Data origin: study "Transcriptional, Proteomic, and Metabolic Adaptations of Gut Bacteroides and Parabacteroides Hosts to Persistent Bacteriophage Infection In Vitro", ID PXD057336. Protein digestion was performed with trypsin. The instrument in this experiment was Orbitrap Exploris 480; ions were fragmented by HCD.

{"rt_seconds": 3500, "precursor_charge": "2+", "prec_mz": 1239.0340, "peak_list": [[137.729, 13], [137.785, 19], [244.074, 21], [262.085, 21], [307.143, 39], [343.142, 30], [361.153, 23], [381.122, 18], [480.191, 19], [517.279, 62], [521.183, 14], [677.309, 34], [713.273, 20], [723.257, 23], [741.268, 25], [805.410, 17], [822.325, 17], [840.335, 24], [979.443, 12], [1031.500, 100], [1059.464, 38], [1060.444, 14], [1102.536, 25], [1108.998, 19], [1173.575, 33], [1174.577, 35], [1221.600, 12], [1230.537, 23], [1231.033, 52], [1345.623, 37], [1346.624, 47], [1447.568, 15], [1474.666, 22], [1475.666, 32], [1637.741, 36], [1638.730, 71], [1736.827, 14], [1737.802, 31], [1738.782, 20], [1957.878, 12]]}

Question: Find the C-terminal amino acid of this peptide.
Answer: Lysine, written K.

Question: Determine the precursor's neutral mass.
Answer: Mass (neutral) 2476.053 Da, computed as (m/z − 1.00728) × 2.

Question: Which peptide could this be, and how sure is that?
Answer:
* C[+57.0215]TVC[+57.0215]GYVYEGDAAPEKC[+57.0215]PLC[+57.0215]K [confident, 99%]

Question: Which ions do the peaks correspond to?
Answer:
y2	307.143
y4	517.279
y5	677.309
y6	805.410
y8	1031.500
y9	1102.536
y10	1173.575
y12	1345.623
y13	1474.666
y14	1637.741
b2	262.085
b3	361.153
b4	521.183
b6	741.268
b7	840.335
b2-H2O	244.074
b3-H2O	343.142
b6-H2O	723.257
b7-H2O	822.325
a6	713.273
internal C[+57.0215]GY	381.122
internal VC[+57.0215]GY	480.191
y10+i	1174.577
y12+i	1346.624
y13+i	1475.666
y14+i	1638.730

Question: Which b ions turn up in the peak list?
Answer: b2, b3, b4, b6 and b7.